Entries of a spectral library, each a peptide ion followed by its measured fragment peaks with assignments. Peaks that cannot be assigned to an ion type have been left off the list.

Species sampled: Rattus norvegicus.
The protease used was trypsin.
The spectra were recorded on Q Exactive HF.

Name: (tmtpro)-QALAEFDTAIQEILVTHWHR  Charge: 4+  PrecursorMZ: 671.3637
120.081[542] "imm. F",173.092[95] "internal TA",175.119[129] "y1+",201.087[129] "internal AE",242.150[59] "internal IQ",258.107[107] "internal QE",263.103[71] "internal FD",270.109[124] "internal DTA-H2O"
288.119[57] "internal DTA",312.179[114] "y2+",371.193[103] "internal IQE",433.273[370] "b1+",476.315[68] "a2+",498.257[135] "y3+",504.310[999] "b2+",589.399[75] "a3+"
617.394[722] "b3+",635.315[184] "y4+",688.431[490] "b4+",736.364[482] "y5+",817.474[478] "b5+",835.432[388] "y6+",948.516[561] "y7+",1061.600[348] "y8+"
1190.643[444] "y9+",1301.677[204] "y10-NH3+",1318.702[597] "y10+",1431.785[261] "y11+",1502.823[141] "y12+",1603.870[129] "y13+",1718.896[123] "y14+",1865.964[80] "y15+"
P(correct): 0.99

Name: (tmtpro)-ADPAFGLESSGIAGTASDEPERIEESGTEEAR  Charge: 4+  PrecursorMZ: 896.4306
120.081[301] "imm. F",143.118[89] "internal GL-CO",171.113[50] "internal GL",175.119[63] "y1+",246.156[100] "y2+",491.278[239] "b2+",588.332[55] "b3+",659.368[533] "b4+"
749.342[69] "y7+",806.436[382] "b5+",863.457[982] "b6+",878.384[50] "y8+",976.542[296] "b7+",1105.585[180] "b8+",1192.616[71] "b9+",1276.613[54] "y11+"
1318.660[82] "b11-H2O+",1336.669[55] "b11+",1485.681[46] "y13-NH3+",1502.707[236] "y13+",1613.738[67] "y14-H2O+",1631.750[439] "y14+",1746.777[57] "y15+",1833.808[151] "y16+"
1904.846[157] "y17+",2005.894[168] "y18+",2044.902[120] "y19-H2O+",2062.914[999] "y19+",2115.941[141] "y20-H2O+",2133.952[926] "y20+",2247.036[205] "y21+",2286.045[61] "y22-H2O+"
2304.057[484] "y22+",2373.078[51] "y23-H2O+",2391.089[257] "y23+",2460.110[68] "y24-H2O+",2478.122[379] "y24+",2589.153[70] "y25-H2O+",2607.164[174] "y25+"
P(correct): 0.99

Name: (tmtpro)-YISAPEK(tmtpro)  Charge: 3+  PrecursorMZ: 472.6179
141.102[25] "internal AP-CO",159.076[17] "internal SA",169.097[19] "internal AP",199.108[167] "internal PE-CO",227.103[94] "internal PE",305.214[86] "intact tag",440.283[883] "a1+",451.320[560] "y1+"
553.367[356] "a2+",562.352[95] "y2-H2O+",580.361[933] "y2+",640.399[66] "a3+",650.383[434] "b3-H2O+",659.405[65] "y3-H2O+",668.394[284] "b3+",677.415[999] "y3+"
711.436[148] "a4+",721.421[31] "b4-H2O+",739.431[126] "b4+",748.453[24] "y4+",835.485[26] "y5+"
P(correct): 0.99

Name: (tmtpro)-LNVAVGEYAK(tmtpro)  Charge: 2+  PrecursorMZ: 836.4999
305.214[124] "intact tag",390.304[99] "a1+",418.299[228] "b1+",451.320[207] "y1+",504.347[28] "a2+",522.357[152] "y2+",532.342[250] "b2+",603.415[112] "a3+"
631.410[285] "b3+",674.452[33] "a4+",685.421[183] "y3+",702.447[450] "b4+",773.520[39] "a5+",801.516[312] "b5+",827.496[27] "precursor-H2O++",858.537[77] "b6+"
871.484[453] "y5+",959.586[33] "a7+",970.553[213] "y6+",987.580[187] "b7+",1041.590[250] "y7+",1122.650[36] "y8-H2O+",1140.659[68] "y8+",1150.643[128] "b8+"
1221.681[95] "b9+",1254.702[131] "y9+",1671.992[999] "precursor+"
P(correct): 0.99